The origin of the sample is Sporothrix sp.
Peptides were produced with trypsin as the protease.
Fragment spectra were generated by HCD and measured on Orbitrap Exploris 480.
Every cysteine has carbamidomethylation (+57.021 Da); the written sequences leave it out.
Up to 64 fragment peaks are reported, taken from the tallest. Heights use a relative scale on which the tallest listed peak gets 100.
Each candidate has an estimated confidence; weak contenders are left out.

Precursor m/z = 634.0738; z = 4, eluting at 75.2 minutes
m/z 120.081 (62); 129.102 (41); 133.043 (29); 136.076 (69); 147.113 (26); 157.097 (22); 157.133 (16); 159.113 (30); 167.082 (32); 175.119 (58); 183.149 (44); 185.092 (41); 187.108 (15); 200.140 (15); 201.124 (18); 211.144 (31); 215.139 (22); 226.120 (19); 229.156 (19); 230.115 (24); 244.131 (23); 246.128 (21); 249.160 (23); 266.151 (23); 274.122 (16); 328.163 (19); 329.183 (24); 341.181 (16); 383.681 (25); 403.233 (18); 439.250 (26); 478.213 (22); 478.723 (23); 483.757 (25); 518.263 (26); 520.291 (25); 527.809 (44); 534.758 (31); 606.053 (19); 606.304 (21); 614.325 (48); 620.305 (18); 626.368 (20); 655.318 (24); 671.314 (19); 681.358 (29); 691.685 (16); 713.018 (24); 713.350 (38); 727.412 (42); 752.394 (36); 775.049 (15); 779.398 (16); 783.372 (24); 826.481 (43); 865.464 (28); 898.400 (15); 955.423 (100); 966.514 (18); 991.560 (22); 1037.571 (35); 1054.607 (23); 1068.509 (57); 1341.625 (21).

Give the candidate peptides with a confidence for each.
LPSVPRPNM[+15.9949]AICILGDQHDIDR, probability 98%

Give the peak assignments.
y8 = 955.42 | y1 = 175.12 | y9 = 1068.51 | a2 = 183.15 | y18^3+ M+1 = 713.35 | y9^2+ = 534.76 | b2 = 211.14 | imm(C(cam)) = 133.04 | y4 = 518.26 | y6-NH3^2+ = 383.68 | y18^3+ = 713.02 | y5 = 655.32 | y6 = 783.37 | y8^2+ = 478.21 | y11 = 1341.63 | y5^2+ = 328.16 | y11^2+ = 671.31 | y3 = 403.23 | y7 = 898.40 | y20^3+ = 775.05

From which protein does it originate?
Ribosomal protein (RPL10A, A0ABP0AR91, Sporothrix eucalyptigena), residues 55 to 76; the same sequence is also encoded elsewhere (other genes: 1).

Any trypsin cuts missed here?
Zero missed sites.

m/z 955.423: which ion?
m/z: 955.423 | Ion: y8 | Description: the last 8 residues (GDQHDIDR), charge 1+

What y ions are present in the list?
y1, y3, y4, y5, y6, y7, y8, y9, y11, y18 and y20.